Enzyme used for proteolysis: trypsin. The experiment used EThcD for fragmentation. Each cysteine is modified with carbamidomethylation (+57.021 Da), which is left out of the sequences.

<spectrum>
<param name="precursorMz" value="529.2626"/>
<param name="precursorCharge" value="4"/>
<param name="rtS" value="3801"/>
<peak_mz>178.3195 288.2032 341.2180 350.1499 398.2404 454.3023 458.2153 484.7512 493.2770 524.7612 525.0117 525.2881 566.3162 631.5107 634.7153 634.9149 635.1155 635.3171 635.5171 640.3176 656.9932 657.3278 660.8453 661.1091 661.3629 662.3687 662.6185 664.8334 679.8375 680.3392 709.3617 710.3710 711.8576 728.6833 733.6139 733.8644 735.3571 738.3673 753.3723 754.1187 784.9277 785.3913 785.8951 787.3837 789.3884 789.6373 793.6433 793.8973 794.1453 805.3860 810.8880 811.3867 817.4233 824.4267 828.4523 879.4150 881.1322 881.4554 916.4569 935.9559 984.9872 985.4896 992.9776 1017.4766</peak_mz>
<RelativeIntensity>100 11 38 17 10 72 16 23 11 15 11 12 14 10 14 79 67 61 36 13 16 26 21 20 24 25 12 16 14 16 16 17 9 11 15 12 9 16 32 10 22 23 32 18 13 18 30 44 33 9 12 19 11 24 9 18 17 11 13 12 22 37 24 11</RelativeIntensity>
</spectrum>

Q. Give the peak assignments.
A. 493.2770 y8²⁺ | 524.7612 precursor-H2O⁴⁺ | 525.0117 precursor-H2O⁴⁺ 13C | 640.3176 c5 | 656.9932 z16³⁺ | 657.3278 z16³⁺ 13C | 664.8334 z11²⁺ | 679.8375 c11²⁺ | 680.3392 c11²⁺ 13C | 738.3673 z12²⁺ | 753.3723 c12²⁺ | 787.3837 c6 | 810.8880 c13²⁺ | 811.3867 c13²⁺ 13C | 824.4267 y13²⁺ | 879.4150 c14²⁺ | 916.4569 z15²⁺ | 935.9559 c15²⁺ | 984.9872 z16²⁺ | 985.4896 z16²⁺ 13C | 1017.4766 c8

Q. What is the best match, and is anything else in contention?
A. EHAERFETEIVFDHINK
Confidence in the match: 99%

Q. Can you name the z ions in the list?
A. z11, z12, z15 and z16.

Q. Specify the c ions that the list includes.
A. c5, c6, c8, c11, c12, c13, c14 and c15.